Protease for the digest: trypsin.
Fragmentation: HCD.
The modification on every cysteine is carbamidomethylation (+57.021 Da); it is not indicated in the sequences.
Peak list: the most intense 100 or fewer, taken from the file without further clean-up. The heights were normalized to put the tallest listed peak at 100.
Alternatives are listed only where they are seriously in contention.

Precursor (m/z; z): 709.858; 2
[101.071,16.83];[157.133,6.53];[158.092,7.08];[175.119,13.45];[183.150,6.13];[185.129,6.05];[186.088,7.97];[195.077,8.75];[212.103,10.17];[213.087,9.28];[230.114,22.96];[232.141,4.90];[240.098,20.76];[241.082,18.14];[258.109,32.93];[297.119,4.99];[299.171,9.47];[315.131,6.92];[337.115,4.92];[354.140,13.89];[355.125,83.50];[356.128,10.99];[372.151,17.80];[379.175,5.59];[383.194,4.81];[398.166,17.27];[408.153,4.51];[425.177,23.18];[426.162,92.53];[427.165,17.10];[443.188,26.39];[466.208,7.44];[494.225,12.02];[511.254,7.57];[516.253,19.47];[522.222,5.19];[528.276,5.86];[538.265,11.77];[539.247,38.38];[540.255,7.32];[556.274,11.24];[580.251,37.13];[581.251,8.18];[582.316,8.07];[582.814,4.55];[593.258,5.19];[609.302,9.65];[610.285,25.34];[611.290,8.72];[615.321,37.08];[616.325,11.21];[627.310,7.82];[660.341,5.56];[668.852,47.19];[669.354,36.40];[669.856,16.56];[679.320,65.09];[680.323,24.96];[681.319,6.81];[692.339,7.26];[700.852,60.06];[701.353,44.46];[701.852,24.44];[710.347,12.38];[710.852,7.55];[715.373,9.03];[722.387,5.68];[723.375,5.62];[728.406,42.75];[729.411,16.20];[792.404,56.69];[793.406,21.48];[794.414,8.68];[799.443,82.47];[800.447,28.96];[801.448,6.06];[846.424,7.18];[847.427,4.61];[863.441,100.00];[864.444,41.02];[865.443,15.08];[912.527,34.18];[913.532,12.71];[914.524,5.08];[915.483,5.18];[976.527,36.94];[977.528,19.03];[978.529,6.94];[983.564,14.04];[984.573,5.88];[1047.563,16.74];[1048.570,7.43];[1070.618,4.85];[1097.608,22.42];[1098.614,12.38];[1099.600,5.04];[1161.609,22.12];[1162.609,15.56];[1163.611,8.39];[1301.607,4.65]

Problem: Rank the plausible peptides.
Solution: QENALAIVNSGM(+15.99)R, firm

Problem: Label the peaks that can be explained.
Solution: 101.071 (a1); 157.133 (internal-AL-CO); 158.092 (y1-NH3); 175.119 (y1); 185.129 (internal-AL); 186.088 (internal-NA); 230.114 (a2); 240.098 (b2-H2O); 241.082 (b2-NH3); 258.109 (b2); 297.119 (internal-ENA-H2O); 299.171 (internal-NAL); 315.131 (internal-ENA); 354.140 (b3-H2O); 355.125 (b3-NH3); 356.128 (b3-NH3 13C); 372.151 (b3); 379.175 (y3); 425.177 (b4-H2O); 426.162 (b4-NH3); 427.165 (b4-NH3 13C); 443.188 (b4); 466.208 (y4); 516.253 (y5-CH4SO); 528.276 (a5); 538.265 (b5-H2O); 539.247 (b5-NH3); 540.255 (b5-NH3 13C); 556.274 (b5); 580.251 (y5); 581.251 (y5 13C); 609.302 (b6-H2O); 610.285 (b6-NH3); 611.290 (b6-NH3 13C); 615.321 (y6-CH4SO); 616.325 (y6-CH4SO 13C); 627.310 (b6); 679.320 (y6); 680.323 (y6 13C); 700.852 (precursor-H2O^2); 701.353 (precursor-H2O^2 13C); 701.852 (precursor-H2O^2 13C2); 722.387 (b7-H2O); 723.375 (b7-NH3); 728.406 (y7-CH4SO); 729.411 (y7-CH4SO 13C); 792.404 (y7); 793.406 (y7 13C); 794.414 (y7 13C2); 799.443 (y8-CH4SO); 800.447 (y8-CH4SO 13C); 801.448 (y8-CH4SO 13C2); 863.441 (y8); 864.444 (y8 13C); 865.443 (y8 13C2); 912.527 (y9-CH4SO); 913.532 (y9-CH4SO 13C); 976.527 (y9); 977.528 (y9 13C); 978.529 (y9 13C2); 983.564 (y10-CH4SO); 984.573 (y10-CH4SO 13C); 1047.563 (y10); 1048.570 (y10 13C); 1097.608 (y11-CH4SO); 1098.614 (y11-CH4SO 13C); 1161.609 (y11); 1162.609 (y11 13C); 1163.611 (y11 13C2)